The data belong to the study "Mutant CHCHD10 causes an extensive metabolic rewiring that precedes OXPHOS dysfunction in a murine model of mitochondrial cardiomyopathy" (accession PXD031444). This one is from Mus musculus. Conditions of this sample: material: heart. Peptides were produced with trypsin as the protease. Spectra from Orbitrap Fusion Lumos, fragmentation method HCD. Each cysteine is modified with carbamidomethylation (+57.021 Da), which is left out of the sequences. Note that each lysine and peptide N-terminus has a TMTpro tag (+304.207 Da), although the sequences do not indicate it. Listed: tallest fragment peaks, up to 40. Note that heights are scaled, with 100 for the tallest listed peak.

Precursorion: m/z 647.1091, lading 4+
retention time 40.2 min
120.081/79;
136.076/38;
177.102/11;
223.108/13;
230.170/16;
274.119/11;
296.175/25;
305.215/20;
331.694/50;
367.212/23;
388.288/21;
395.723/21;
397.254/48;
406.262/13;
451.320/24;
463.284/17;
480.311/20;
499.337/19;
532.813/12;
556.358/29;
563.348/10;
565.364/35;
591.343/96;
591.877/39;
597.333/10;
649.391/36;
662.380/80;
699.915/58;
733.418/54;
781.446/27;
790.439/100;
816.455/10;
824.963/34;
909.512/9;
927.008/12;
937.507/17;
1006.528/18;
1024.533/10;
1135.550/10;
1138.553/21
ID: TGQAAGFSYTDANKNK
Confidence in the match: 99%
Next best: -
Modifications: only the fixed ones
Chemical formula: C95[13C]21H184N24[15N]6O35
Theoretical neutral mass: 2584.4067 Da
Explained intensity: 74%
Backbone bonds with an ion: 15 of 15
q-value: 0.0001
Observed mass: 2584.407 Da
Interpreted peaks: 451.320 y1, 565.364 y2, 499.337 y3++, 556.358 y4++, 591.877 y5++, 649.391 y6++, 699.915 y7++, 781.446 y8++, 824.963 y9++, 927.008 y11++, 406.262 b1, 463.284 b2, 591.343 b3, 662.380 b4, 733.418 b5, 790.439 b6, 937.507 b7, 1024.533 b8, 816.455 y9-NH3++, 1006.528 b8-H2O, 563.348 a3, 909.512 a7, 120.081 Imm-F, 136.076 Imm-Y, 305.215 cleaved tag